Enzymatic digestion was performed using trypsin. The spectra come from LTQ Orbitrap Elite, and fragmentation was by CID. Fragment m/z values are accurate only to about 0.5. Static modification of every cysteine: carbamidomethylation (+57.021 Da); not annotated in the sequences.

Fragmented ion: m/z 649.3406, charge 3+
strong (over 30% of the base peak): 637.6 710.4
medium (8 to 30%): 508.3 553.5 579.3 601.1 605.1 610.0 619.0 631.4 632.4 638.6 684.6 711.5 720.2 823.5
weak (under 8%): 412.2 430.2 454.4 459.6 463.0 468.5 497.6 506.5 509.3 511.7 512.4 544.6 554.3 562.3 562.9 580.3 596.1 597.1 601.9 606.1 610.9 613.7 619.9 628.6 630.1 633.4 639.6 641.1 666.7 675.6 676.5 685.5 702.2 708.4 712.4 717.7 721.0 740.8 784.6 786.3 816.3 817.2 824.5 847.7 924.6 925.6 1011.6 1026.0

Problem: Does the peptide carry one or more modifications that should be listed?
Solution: No, nothing to report.

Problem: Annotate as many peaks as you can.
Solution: {"508.3": "y4", "579.3": "y5", "710.4": "y6", "823.5": "y7", "924.6": "y8", "1011.6": "y9", "708.4": "b6", "619.0": "b11^2", "684.6": "b12^2", "720.2": "b13^2", "553.5": "b10-H2O^2", "610.0": "b11-H2O^2", "509.3": "y4 13C", "711.5": "y6 13C", "824.5": "y7 13C", "925.6": "y8 13C"}

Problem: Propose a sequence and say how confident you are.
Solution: LESHLQNLSTLMAPTYK
Confidence: secure
Lower-ranked matches: none close